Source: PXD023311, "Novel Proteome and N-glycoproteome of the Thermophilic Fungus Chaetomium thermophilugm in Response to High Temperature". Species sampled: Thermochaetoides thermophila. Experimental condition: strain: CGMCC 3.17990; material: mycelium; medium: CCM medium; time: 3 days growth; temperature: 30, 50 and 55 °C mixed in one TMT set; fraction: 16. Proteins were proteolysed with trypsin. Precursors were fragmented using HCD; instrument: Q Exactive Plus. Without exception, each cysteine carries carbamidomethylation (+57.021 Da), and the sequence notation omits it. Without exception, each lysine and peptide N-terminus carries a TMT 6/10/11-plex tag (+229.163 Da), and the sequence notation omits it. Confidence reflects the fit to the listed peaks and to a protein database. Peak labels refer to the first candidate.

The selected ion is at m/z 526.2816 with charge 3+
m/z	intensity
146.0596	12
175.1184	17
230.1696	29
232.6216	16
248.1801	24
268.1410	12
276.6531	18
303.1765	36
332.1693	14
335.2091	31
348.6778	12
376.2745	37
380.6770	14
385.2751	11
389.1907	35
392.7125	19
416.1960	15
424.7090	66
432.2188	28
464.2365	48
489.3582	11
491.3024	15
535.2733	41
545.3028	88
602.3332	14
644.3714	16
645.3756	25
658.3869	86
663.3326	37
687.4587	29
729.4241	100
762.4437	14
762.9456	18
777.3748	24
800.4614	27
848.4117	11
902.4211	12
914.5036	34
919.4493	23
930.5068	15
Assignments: 175.1184 (y1); 303.1765 (y2); 432.2188 (y3); 545.3028 (y4); 658.3869 (y5); 729.4241 (y6); 800.4614 (y7); 914.5036 (y8); 464.2365 (b2); 535.2733 (b3); 663.3326 (b4); 777.3748 (b5); 848.4117 (b6); 919.4493 (b7); 902.4211 (b7-NH3); 230.1696 (whole tag)
Likeliest peptide: SM(+15.99)AQNAAILEQR 0.99
PTMs: oxidation on M2; Calculated mass: 1575.8242 Da; Bond coverage: 10 of 11; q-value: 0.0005; Observed mass: 1575.823 Da